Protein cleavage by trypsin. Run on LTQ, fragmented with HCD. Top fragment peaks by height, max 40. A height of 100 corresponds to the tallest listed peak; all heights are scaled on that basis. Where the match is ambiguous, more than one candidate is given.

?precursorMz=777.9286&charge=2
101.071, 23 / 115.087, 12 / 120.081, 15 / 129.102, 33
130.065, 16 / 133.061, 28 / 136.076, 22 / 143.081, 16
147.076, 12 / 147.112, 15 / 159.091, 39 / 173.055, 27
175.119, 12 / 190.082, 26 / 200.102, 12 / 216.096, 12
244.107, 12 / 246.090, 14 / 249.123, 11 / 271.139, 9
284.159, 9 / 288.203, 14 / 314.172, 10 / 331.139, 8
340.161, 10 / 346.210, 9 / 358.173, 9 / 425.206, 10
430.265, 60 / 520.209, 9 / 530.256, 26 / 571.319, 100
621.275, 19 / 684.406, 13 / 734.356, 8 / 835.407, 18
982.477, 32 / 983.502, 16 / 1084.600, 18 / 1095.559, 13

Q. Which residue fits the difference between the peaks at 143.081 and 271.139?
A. The difference is 128.058, which corresponds to glutamine (Q), residue mass 128.059.

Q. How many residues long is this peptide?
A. Residues: 15.

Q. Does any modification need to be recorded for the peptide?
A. No.

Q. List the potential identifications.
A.
#1 AAQSLTDALIPQAQK	0.99

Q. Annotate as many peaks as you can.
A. 101.07 is imm(Q); 115.09 is a2; 129.10 is y1-H2O; 143.08 is b2; 147.11 is y1; 271.14 is b3; 340.16 is b4-H2O; 346.21 is y3; 358.17 is b4; 571.32 is y5; 684.41 is y6; 1084.60 is y10

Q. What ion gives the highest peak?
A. The ion at m/z 571.319 is y5, corresponding to the last 5 residues (PQAQK), charge 1+.